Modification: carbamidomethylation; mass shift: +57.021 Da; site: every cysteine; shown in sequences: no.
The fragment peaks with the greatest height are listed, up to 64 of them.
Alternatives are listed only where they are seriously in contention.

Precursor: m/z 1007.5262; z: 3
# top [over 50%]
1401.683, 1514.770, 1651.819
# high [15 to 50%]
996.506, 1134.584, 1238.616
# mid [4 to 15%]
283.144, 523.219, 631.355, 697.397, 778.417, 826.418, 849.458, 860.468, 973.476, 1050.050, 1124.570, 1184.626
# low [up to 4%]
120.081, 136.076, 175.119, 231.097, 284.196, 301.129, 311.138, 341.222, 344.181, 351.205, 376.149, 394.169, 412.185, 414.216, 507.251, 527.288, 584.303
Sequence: FYTELVAVGLLYHLYNQFAFNTLQR (99%)
Modified residues: none; Calculated monoisotopic mass: 3019.5596 Da; Matched intensity: 86%; Bond coverage: 12 of 24; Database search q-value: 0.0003; Neutral mass: 3019.557 Da; Order not shown by the fragments: F1-Y2, E4-V6, A7-Y12, Q17-F18, N21-Q24
Interpreted peaks: 120.081 [imm(F)], 136.076 [imm(Y)], 175.119 [y_1], 231.097 [int(TE)], 283.144 [a_2], 284.196 [int(LVA)], 301.129 [int(YH)], 311.138 [b_2], 344.181 [int(TEL)], 394.169 [b_3-H2O], 412.185 [b_3], 523.219 [b_4-H2O], 631.355 [y_5], 778.417 [y_6], 826.418 [y_13^2], 849.458 [y_7], 1124.570 [y_9], 1134.584 [y_19^2], 1238.616 [y_10], 1401.683 [y_11], 1514.770 [y_12], 1651.819 [y_13]

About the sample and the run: organism=Polytomella sp. SAG 198.80. Experimental condition: strain: SAG 198.80; material: cells; medium: HBP medium with butyrate (1 gC/L); time: exponential growth phase. Proteins were digested with trypsin. Source instrument: Q Exactive HF.